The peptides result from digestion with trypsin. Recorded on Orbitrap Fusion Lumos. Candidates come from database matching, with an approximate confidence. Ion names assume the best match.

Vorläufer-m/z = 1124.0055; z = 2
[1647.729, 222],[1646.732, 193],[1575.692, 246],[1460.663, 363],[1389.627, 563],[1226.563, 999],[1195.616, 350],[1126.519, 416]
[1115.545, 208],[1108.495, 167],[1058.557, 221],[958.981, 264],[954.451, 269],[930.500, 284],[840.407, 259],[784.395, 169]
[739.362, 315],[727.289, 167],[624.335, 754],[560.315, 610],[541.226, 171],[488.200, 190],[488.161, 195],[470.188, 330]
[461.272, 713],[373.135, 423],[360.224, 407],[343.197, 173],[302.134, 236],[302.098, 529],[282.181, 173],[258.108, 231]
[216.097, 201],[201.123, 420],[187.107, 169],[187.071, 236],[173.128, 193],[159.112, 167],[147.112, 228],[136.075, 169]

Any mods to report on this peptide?
No, nothing to report.

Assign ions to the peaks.
  147.112 y1 +K
  360.224 y3 +NV
  461.272 y4 +T
  624.335 y5 +Y
  739.362 y6 +D
  840.407 y7 +T
  954.451 y8 +N
  1226.563 y11 +TGN
  1389.627 y12 +Y
  1460.663 y13 +A
  1575.692 y14 +D
  1646.732 y15 +A
  201.123 b2 +IS
  343.197 y3-NH3
  1108.495 y10-NH3
  282.181 b3-H2O
  173.128 a2
  159.112 internal SV-CO
  187.071 internal GE
  187.107 internal SV
  216.097 internal NT
  258.108 internal GEA
  302.098 internal DGE
  302.134 internal SVD
  373.135 internal DGEA
  136.075 Imm-Y
  1647.729 y15 isotope

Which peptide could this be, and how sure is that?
{"ISVDGEADAYTGNNTDYTNVK": "99%"}

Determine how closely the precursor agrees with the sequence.
Calc. m/z 1124.0060, error -0.5 ppm.

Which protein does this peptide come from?
Secretion protein (CTM53_06745, A0AAJ3RT95), residues 261 to 281 (not unique: other genes encoding it, 2).

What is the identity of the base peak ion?
The ion at m/z 1226.563 is y11, corresponding to the last 11 residues (TGNNTDYTNVK), charge 1+.